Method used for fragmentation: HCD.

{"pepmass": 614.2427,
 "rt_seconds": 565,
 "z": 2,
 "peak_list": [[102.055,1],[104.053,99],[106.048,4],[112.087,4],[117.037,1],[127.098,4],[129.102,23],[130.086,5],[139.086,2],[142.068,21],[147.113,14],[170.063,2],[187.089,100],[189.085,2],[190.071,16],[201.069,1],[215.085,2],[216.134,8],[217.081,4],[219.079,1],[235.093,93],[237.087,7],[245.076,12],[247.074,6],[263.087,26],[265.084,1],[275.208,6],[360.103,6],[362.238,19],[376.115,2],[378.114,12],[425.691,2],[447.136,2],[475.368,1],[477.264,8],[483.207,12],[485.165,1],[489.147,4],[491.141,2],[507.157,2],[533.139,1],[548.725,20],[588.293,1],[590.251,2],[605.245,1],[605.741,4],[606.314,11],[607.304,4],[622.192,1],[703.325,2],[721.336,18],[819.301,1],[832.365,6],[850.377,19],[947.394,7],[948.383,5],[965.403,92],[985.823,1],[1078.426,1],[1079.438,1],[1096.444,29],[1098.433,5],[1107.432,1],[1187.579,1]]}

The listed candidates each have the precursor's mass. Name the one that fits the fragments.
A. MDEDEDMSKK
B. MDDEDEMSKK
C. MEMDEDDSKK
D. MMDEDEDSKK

D, peptide MMDEDEDSKK.

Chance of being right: 0.90
Identified fragments:
147.113 y1
275.208 y2
362.238 y3
477.264 y4
606.314 y5
721.336 y6
850.377 y7
425.691 y7 2+
965.403 y8
483.207 y8 2+
1096.444 y9
548.725 y9 2+
263.087 b2
378.114 b3
507.157 b4
129.102 y1-H2O
130.086 y1-NH3
588.293 y5-H2O
703.325 y6-H2O
832.365 y7-H2O
947.394 y8-H2O
948.383 y8-NH3
1078.426 y9-H2O
245.076 b2-H2O
360.103 b3-H2O
489.147 b4-H2O
235.093 a2
605.245 p-H2O 2+
216.134 int SK
219.079 int MD-CO
247.074 int MD
376.115 int MDE
447.136 int DEDS
491.141 int MDED
102.055 imm E
104.053 imm M
1079.438 y9-H2O iso1